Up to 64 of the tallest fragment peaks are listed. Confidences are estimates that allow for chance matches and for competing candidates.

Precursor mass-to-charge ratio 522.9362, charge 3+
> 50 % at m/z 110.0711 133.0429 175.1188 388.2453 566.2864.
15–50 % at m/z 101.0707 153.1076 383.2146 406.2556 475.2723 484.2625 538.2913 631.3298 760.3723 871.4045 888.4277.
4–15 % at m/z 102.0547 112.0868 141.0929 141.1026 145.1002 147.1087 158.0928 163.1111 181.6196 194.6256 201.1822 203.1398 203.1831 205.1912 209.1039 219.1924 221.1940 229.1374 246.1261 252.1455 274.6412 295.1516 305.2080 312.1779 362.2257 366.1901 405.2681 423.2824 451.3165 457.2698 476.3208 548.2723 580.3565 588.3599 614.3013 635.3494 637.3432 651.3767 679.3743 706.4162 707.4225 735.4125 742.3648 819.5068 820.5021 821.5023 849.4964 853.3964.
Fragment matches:
| m/z | ion |
|---|---|
| 175.1188 | y1 +R |
| 312.1779 | y2 +H |
| 383.2146 | y3 +A |
| 484.2625 | y4 +T |
| 631.3298 | y5 +F |
| 760.3723 | y6 +E |
| 888.4277 | y7 +Q |
| 406.2556 | b1 +(itraq8)-T |
| 566.2864 | b2 +C(cam) |
| 679.3743 | b3 +I |
| 158.0928 | y1-NH3 |
| 295.1516 | y2-NH3 |
| 366.1901 | y3-NH3 |
| 614.3013 | y5-NH3 |
| 742.3648 | y6-H2O |
| 871.4045 | y7-NH3 |
| 538.2913 | a2 |
| 651.3767 | a3 |
| 209.1039 | int AH |
| 101.0707 | Imm-Q |
| 102.0547 | Imm-E |
| 110.0711 | Imm-H |
| 112.0868 | Imm-R-NH3 |
| 133.0429 | Imm-C(cam) |
Interpretation: (itraq8)-TC(cam)IQEFTAHR
Confidence: 99%
Mods: an iTRAQ 8-plex tag on the N-terminus and carbamidomethylation on C2 | Chemical formula: C60[13C]7H107N20[15N]O20S | Calculated monoisotopic mass: 1565.7927 Da | Mass error: -3.8 ppm | Bonds covered: 9 of 9 | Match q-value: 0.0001 | Precursor neutral mass: 1565.787 Da | Stretches of unproven order: none

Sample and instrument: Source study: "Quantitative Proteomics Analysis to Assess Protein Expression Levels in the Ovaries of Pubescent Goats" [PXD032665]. Sample organism: Capra hircus. Experimental condition: strain: Anhui white goat; material: ovary; itraq mix: prepubertal and pubertal ovaries. Proteolysis: trypsin. Instrument for these spectra: Q Exactive HF.